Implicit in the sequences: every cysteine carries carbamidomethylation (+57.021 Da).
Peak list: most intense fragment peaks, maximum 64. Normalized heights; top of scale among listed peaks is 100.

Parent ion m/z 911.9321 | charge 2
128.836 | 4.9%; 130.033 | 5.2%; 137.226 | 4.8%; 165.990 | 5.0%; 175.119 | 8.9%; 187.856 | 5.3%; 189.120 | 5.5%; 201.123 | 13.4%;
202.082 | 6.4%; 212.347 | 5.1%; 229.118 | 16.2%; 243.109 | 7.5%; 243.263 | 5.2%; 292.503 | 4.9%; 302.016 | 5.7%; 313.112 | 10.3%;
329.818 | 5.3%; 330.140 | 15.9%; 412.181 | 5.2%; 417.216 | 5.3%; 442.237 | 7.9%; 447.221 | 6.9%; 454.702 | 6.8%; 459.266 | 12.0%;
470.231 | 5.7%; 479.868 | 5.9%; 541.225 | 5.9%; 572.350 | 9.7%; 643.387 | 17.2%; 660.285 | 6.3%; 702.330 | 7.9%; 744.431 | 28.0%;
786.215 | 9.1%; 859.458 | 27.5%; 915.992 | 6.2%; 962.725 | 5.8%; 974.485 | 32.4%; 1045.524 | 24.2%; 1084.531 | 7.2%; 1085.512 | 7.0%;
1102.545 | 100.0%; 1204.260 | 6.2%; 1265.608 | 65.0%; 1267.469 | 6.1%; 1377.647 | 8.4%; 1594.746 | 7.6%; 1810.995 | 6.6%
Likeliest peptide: VESNQYGADDTALNGIR (prob. 0.99)
Modified residues: none | Chemical formula: C75H119N23O30 | Calculated monoisotopic mass: 1821.8493 Da | Error: +0.2 ppm | Intensity explained: 73% | From protein: Vitelline membrane outer layer 1 homolog (VMO1, A0A671WFK5) | Position in protein: 71-87 | Neutral mass: 1821.850 Da | Residues the ladder does not order: V1-E2, S3-Q5, N14-I16
Peak assignments: 175.119 -> y1; 201.123 -> a2; 202.082 -> internal-SN; 229.118 -> b2; 243.109 -> internal-NQ; 330.140 -> internal-SNQ; 412.181 -> b4-H2O; 442.237 -> y4-NH3; 459.266 -> y4; 541.225 -> b5-NH3; 572.350 -> y5; 643.387 -> y6; 744.431 -> y7; 859.458 -> y8; 974.485 -> y9; 1045.524 -> y10; 1084.531 -> y11-H2O; 1085.512 -> y11-NH3; 1102.545 -> y11; 1265.608 -> y12; 1594.746 -> y15

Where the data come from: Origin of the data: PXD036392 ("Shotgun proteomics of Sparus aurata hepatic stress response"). Sample: Sparus aurata. The sample: material: liver; trial: overcrowding; time: 54 days. The digestion used trypsin. Instrument: Q Exactive.